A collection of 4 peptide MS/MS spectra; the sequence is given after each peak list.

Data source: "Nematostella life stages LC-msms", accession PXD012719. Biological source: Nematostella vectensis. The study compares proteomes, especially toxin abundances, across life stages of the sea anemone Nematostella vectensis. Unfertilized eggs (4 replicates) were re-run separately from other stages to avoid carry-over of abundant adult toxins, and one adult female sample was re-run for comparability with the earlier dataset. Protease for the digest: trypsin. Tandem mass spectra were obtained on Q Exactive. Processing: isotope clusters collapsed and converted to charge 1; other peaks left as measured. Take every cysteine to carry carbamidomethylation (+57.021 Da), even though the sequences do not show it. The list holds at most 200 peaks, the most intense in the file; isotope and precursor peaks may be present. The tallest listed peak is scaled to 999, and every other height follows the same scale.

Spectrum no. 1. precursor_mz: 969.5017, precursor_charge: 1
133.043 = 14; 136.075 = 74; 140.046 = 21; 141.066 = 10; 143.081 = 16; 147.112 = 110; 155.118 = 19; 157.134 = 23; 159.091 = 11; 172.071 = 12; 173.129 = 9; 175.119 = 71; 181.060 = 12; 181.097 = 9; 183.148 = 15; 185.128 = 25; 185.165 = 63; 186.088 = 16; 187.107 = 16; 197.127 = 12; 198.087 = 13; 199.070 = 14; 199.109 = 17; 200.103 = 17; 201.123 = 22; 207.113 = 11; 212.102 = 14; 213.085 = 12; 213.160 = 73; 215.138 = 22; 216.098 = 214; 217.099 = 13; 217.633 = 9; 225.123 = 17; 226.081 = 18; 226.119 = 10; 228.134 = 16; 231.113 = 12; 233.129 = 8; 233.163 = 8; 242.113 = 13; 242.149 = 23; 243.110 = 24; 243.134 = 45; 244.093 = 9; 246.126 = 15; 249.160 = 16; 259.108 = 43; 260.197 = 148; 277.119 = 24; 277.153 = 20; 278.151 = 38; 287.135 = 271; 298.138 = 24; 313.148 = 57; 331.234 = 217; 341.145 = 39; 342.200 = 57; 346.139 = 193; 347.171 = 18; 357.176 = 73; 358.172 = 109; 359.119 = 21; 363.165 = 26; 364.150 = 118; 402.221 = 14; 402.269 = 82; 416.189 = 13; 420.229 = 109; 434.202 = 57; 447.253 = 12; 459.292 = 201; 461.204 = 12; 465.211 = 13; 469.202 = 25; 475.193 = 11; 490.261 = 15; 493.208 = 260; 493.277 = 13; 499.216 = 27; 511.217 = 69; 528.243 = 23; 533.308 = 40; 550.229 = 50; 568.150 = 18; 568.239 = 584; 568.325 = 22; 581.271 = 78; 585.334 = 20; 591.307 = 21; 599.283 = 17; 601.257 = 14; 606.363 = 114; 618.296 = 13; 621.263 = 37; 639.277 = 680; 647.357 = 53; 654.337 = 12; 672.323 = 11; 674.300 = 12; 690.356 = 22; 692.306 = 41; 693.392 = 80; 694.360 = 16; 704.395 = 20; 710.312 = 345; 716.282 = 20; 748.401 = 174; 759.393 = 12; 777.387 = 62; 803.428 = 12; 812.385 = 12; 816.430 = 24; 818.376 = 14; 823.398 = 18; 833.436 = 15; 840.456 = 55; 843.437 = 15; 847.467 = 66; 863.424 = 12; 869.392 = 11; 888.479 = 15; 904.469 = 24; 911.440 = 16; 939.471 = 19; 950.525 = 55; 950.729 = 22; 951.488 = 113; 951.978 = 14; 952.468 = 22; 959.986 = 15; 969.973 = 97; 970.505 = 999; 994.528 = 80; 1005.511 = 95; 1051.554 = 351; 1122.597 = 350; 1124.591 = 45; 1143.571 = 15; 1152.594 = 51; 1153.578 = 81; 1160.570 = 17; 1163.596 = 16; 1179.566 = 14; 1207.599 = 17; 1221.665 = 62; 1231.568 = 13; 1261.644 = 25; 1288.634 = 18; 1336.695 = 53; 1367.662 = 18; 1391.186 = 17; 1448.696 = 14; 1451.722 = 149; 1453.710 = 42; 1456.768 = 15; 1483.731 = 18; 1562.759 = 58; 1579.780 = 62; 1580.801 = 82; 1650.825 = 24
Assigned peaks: {"147.112": "y1 +K", "260.197": "y2 +L", "331.234": "y3 +A", "402.269": "y4 +A", "459.292": "y5 +G", "606.363": "y6 +F", "693.392": "y7 +S", "840.456": "y8 +F", "277.119": "b2 +(+42.01)-SF", "364.150": "b3 +S", "511.217": "b4 +F", "568.239": "b5 +G", "639.277": "b6 +A", "710.312": "b7 +A", "823.398": "b8 +L", "493.208": "b4-H2O", "550.229": "b5-H2O", "621.263": "b6-H2O", "692.306": "b7-H2O", "951.488": "prec-H2O", "952.468": "prec-NH3", "143.081": "int AA", "157.134": "int AL-CO", "185.128": "int AL", "200.103": "int GAA", "347.171": "int FGAA", "363.165": "int SFGA"}
Candidate peptides:
- (+42.01)-SFSFGAALK: 0.99
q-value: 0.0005
Stretches of unproven order: none

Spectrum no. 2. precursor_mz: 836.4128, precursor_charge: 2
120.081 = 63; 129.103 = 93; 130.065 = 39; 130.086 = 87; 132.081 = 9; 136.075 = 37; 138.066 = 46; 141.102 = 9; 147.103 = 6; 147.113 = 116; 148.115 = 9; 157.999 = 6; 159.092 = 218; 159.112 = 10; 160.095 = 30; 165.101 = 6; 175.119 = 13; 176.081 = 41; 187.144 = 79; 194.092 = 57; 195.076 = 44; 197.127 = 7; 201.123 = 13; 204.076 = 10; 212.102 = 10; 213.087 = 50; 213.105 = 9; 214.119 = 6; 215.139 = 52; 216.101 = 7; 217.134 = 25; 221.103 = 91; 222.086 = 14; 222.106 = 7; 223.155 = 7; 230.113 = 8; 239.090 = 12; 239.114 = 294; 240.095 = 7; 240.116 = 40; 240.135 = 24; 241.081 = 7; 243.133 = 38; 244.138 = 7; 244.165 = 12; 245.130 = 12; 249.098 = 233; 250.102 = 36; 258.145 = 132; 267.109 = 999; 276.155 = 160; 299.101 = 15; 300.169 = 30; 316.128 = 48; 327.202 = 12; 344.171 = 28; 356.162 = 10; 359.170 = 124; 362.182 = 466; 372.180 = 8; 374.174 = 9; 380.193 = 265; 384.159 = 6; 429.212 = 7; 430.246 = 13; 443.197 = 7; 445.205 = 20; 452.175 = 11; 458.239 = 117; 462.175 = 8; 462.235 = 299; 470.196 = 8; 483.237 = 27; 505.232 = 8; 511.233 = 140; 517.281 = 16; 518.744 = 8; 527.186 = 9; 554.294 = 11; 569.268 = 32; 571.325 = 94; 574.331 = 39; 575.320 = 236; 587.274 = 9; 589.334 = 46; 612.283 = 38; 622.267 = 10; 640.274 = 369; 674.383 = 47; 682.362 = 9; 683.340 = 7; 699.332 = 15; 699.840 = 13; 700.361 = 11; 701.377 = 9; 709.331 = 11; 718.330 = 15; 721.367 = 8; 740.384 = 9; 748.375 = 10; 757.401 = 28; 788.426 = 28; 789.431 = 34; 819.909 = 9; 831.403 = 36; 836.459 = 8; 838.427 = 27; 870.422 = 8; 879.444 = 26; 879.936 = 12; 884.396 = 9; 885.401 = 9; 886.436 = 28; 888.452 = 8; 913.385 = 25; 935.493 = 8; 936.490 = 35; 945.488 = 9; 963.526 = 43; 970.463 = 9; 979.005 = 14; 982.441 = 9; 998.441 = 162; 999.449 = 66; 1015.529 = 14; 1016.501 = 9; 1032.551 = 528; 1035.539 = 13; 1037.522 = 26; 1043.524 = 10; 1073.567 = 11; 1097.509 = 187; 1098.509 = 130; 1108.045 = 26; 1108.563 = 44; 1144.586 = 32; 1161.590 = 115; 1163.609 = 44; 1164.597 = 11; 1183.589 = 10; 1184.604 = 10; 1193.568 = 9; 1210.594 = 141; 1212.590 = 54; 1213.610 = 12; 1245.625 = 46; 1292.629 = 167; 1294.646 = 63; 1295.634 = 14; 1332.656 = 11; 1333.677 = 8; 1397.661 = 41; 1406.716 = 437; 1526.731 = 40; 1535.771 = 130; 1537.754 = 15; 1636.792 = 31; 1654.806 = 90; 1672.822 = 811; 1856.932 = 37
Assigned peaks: {"147.113": "y1 +K", "276.155": "y2 +E", "462.235": "y3 +W", "575.320": "y4 +L", "674.383": "y5 +V", "788.426": "y6 +N", "935.493": "y7 +F", "1032.551": "y8 +P", "1161.590": "y9 +E", "1292.629": "y10 +M", "267.109": "b2 +HE", "380.193": "b3 +L", "511.233": "b4 +M", "640.274": "b5 +E", "884.396": "b7 +PF", "998.441": "b8 +N", "1097.509": "b9 +V", "1210.594": "b10 +L", "129.103": "y1-H2O", "130.086": "y1-NH3", "258.145": "y2-H2O", "445.205": "y3-NH3", "1015.529": "y8-NH3", "249.098": "b2-H2O", "362.182": "b3-H2O", "622.267": "b5-H2O", "1193.568": "b10-NH3", "239.114": "a2", "483.237": "a4", "612.283": "a5", "214.119": "int NV", "215.139": "int EL-CO", "243.133": "int EL", "245.130": "int LM", "300.169": "int LW", "316.128": "int WE", "327.202": "int NVL", "356.162": "int ELM-H2O", "359.170": "int PFN", "374.174": "int ELM", "429.212": "int LWE", "458.239": "int PFNV", "571.325": "int PFNVL", "757.401": "int PFNVLW", "120.081": "F immonium", "159.092": "W immonium", "148.115": "y1 13C", "160.095": "W immonium 13C", "240.116": "a2 13C", "244.138": "int EL 13C", "250.102": "b2-H2O 13C", "885.401": "b7 13C", "999.449": "b8 13C", "1098.509": "b9 13C"}
Candidate peptides:
- HELMEPFNVLWEK: 0.99
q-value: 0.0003
Stretches of unproven order: H1-E2

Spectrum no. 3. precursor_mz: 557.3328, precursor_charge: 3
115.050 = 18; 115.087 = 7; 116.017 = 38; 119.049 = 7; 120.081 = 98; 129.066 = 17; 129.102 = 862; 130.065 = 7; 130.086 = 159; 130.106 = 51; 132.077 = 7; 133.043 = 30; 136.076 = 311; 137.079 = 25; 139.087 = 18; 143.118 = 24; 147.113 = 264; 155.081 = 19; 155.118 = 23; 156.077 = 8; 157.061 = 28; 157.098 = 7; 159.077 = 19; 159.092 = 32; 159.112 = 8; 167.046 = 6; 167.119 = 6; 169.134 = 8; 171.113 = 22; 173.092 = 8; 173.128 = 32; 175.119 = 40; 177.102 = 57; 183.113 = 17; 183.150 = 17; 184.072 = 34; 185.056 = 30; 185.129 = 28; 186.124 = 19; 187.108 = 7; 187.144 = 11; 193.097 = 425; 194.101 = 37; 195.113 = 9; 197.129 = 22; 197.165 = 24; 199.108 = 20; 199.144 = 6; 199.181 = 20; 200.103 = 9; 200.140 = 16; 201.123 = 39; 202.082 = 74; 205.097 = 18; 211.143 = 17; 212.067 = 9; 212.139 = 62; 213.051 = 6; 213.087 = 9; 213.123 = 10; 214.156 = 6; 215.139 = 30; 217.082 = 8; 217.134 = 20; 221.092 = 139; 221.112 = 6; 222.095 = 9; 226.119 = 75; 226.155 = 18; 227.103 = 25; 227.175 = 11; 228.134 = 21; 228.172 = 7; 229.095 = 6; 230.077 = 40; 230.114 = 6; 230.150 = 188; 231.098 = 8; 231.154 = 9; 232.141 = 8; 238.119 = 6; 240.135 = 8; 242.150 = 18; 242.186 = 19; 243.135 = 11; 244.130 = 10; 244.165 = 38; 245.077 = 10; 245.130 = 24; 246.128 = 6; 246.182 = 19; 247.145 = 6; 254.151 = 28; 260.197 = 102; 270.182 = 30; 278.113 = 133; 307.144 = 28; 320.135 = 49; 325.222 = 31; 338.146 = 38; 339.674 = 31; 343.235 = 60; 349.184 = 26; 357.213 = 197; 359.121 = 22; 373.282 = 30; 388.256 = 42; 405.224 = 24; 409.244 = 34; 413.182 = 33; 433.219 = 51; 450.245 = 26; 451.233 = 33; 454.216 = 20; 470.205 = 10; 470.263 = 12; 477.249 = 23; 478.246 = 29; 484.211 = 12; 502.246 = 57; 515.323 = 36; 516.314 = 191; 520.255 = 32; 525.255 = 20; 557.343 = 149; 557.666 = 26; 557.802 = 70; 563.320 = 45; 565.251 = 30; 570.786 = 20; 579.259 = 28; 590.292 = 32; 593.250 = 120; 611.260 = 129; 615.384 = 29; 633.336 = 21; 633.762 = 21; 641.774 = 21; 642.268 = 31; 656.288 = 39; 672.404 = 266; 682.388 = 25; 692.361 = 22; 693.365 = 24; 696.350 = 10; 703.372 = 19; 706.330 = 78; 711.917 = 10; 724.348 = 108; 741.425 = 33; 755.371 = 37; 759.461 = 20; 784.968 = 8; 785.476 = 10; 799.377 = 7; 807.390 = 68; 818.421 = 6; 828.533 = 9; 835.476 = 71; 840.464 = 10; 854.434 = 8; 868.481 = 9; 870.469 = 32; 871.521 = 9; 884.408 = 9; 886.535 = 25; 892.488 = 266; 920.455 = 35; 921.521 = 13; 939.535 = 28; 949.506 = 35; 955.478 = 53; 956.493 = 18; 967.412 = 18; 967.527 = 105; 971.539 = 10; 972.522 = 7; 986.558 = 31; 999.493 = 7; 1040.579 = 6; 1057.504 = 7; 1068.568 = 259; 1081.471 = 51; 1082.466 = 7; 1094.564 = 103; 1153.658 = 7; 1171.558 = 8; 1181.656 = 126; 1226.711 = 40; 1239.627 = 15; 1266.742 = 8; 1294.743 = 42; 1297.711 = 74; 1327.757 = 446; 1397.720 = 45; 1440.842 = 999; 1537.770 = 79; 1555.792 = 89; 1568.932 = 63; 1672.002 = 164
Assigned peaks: {"147.113": "y1 +K", "260.197": "y2 +I", "373.282": "y3 +L", "187.144": "y3++", "759.461": "y7", "971.539": "y9 +PD", "1226.711": "y11 +VR", "1327.757": "y12 +T", "1440.842": "y13 +I", "1568.932": "y14 +K", "784.968": "y14++", "230.150": "b2 +TK", "343.235": "b3 +I", "1297.711": "b12", "129.102": "y1-H2O", "130.086": "y1-NH3", "242.186": "y2-H2O", "711.917": "y13-H2O++", "212.139": "b2-H2O", "213.123": "b2-NH3", "325.222": "b3-H2O", "130.106": "y1-H2O 13C", "231.154": "b2 13C", "785.476": "y14++ 13C"}
Candidate peptides:
- TKITVRPDASVELIK: 0.99
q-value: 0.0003
Stretches of unproven order: V5-R6, P7-D8, A9-E12

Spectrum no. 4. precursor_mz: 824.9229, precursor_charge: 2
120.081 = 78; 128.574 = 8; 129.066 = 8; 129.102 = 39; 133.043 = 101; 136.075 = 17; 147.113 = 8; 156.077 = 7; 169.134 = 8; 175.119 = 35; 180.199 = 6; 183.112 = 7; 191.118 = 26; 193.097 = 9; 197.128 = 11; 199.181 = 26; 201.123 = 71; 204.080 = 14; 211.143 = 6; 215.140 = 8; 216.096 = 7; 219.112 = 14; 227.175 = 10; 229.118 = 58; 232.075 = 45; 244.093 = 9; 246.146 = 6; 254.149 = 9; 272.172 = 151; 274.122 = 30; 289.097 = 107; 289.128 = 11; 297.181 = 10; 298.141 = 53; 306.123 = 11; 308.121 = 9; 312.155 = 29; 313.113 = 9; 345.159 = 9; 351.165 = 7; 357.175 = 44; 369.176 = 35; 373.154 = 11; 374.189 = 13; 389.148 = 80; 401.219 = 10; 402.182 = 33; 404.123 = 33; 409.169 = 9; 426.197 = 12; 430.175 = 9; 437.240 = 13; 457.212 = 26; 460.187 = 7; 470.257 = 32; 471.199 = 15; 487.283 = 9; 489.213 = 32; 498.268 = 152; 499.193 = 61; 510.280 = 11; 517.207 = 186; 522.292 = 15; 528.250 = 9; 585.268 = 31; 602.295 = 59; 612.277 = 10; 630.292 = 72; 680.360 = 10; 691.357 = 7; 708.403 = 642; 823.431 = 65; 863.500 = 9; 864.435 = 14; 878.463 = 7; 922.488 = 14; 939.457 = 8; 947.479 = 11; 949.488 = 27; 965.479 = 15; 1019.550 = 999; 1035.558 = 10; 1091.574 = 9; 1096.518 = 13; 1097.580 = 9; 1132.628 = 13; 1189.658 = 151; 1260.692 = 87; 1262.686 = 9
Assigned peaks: {"175.119": "y1 +R", "272.172": "y2 +P", "498.268": "y4 +PE", "708.403": "y6 +PI", "1019.550": "y9 +PVD", "510.280": "y9++", "1132.628": "y10 +L", "1189.658": "y11 +G", "1260.692": "y12 +A", "229.118": "b2 +DL", "389.148": "b3 +C", "460.187": "b4 +A", "517.207": "b5 +G", "630.292": "b6 +L", "499.193": "b5-H2O", "612.277": "b6-H2O", "201.123": "a2", "489.213": "a5", "602.295": "a6", "129.066": "int AG", "169.134": "int PV-CO", "197.128": "int PV", "204.080": "int CA-CO", "211.143": "int LP", "232.075": "int CA", "274.122": "int LC", "289.097": "int CAG", "312.155": "int PVD", "345.159": "int LCA", "402.182": "int LCAG", "437.240": "int PIPE", "522.292": "int PVDPI", "133.043": "C(cam) immonium"}
Candidate peptides:
- DLCAGLPVDPIPEPR: 0.99
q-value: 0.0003
Stretches of unproven order: D1-L2, P7-D9, P10-I11, P12-E13